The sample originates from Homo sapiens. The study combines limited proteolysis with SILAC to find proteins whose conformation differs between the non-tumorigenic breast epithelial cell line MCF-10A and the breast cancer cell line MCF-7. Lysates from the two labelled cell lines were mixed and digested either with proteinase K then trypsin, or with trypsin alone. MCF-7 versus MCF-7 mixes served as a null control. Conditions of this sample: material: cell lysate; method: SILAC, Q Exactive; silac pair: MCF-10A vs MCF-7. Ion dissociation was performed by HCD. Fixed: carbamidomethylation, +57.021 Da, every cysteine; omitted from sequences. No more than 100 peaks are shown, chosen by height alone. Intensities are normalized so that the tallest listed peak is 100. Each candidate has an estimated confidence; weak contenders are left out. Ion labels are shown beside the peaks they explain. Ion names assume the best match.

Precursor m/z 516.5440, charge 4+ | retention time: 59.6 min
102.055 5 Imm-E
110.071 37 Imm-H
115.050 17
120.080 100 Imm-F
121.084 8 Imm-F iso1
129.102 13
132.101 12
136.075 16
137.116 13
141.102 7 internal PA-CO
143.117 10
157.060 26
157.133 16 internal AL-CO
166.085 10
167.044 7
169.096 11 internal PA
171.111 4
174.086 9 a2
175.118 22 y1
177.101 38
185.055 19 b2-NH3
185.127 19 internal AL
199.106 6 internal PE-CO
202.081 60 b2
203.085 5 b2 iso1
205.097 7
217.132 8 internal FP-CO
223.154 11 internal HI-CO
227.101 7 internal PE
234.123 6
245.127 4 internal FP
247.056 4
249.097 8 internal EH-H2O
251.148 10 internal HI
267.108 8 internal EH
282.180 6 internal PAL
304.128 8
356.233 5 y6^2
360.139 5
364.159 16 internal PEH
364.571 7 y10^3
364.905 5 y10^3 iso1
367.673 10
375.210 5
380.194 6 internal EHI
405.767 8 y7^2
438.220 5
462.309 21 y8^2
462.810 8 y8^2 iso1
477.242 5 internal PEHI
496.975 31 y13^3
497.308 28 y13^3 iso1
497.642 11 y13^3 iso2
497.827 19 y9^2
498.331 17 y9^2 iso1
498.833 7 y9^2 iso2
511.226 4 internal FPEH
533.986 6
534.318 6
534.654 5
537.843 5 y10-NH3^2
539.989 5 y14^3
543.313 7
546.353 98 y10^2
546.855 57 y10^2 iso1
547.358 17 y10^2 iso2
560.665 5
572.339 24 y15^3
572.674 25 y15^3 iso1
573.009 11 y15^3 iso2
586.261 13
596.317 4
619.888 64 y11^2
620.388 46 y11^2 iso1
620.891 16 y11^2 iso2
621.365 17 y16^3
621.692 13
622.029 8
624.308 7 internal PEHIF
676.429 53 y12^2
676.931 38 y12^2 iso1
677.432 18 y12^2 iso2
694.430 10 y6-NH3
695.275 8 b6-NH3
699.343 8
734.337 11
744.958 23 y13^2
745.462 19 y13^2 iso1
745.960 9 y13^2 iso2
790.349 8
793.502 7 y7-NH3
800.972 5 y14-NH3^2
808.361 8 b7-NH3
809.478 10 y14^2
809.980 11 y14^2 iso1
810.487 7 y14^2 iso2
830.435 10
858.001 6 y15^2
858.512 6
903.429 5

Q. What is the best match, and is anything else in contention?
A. SNFPEHIFPALVGRPIIR
P(correct): 99%
Not ruled out: none